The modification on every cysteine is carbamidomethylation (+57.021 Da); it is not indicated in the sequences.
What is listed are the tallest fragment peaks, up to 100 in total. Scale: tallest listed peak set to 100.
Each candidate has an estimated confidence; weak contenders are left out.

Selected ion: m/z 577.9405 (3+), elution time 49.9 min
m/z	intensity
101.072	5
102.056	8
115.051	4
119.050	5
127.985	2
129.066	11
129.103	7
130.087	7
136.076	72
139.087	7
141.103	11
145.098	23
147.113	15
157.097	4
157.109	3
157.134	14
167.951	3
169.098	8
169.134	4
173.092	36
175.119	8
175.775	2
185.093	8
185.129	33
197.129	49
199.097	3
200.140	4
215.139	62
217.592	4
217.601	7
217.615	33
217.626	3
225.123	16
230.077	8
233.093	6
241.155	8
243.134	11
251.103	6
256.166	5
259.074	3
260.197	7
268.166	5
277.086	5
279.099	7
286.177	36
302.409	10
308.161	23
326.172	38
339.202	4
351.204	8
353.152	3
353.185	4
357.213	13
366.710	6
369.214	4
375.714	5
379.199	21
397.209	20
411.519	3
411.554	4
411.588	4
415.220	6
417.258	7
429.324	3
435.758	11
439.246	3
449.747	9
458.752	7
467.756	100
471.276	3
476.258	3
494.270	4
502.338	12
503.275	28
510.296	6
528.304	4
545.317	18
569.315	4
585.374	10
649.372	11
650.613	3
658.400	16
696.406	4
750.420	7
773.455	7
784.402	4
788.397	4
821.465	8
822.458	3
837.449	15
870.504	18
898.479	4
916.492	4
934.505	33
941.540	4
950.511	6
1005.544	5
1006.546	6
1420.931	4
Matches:
* YDNLEM[Oxidation]EYLQK[GG]R (90%)
Modified residues: oxidation on M6 and a diglycine remnant of ubiquitin on K11
Chemical formula: C74H114N20O26S
Precursor mass error: +3.6 ppm
From protein: Nuclear pore complex protein Nup133 (NUP133, Q8WUM0)
Protein positions: 832-843
Observed mass: 1730.800 Da
Stretches of unproven order: Y1-D2, N3-M6
Peak annotations:
y(1) 175.119
y(2) 417.258
y(3) 545.317
y(4) 658.400
y(5) 821.465
y(6) 950.511
b(2) 279.099
y(1)-H2O 157.109
a(2) 251.103
Imm-Q 101.072
Imm-E 102.056
Imm-Y 136.076

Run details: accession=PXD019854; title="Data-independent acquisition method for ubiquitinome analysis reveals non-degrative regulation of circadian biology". Organism(s): Homo sapiens. Sample details: strain: U2OS; material: cells; treatment: MG132 (proteasome inhibitor); dose: 10 µM; time: 4 h; medium: DMEM with 10% fetal bovine serum; extract: diGly (K-ε-GG) antibody enrichment; fraction: pool P1. Proteins were cut into peptides with trypsin. The fragmentation method was HCD, and the measurements were made on Q Exactive.